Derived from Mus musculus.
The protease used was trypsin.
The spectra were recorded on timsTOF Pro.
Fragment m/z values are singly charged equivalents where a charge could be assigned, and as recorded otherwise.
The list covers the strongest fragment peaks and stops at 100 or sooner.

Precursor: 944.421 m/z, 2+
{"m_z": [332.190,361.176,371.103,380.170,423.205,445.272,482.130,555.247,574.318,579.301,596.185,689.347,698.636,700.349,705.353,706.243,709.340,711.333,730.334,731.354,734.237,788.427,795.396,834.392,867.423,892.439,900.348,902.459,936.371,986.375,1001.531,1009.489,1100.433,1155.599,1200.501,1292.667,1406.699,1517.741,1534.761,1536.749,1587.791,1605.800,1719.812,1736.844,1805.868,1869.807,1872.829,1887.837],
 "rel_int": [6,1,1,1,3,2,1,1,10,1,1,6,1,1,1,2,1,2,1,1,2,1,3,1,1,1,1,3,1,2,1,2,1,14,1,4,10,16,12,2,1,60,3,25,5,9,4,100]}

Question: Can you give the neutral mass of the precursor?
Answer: By the relation M = (m/z − 1.00728) × 2, M is 1886.827 Da.

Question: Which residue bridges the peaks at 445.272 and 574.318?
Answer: The gap equals 129.046 and corresponds to glutamate (E), which has a residue mass of 129.043.

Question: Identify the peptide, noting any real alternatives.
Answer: C[Trioxidation]MAQNHPGVNVDELGQK (0.90)

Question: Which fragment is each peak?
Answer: 332.190: y3; 380.170: internal QNH; 445.272: y4; 482.130: b4; 574.318: y5; 596.185: b5; 689.347: y6; 788.427: y7; 902.459: y8; 986.375: b9; 1001.531: y9; 1100.433: b10; 1155.599: y11; 1292.667: y12; 1406.699: y13; 1517.741: y14-NH3; 1534.761: y14; 1587.791: y15-H2O; 1605.800: y15; 1719.812: y16-NH3; 1736.844: y16; 1887.837: precursor

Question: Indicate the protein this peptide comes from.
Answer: Mucin-2 (Muc5b, E9Q5I3), residues 1615 to 1631.

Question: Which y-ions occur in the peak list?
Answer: y3, y4, y5, y6, y7, y8, y9, y11, y12, y13, y14, y15 and y16.

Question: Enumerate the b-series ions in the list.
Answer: b4, b5, b9 and b10.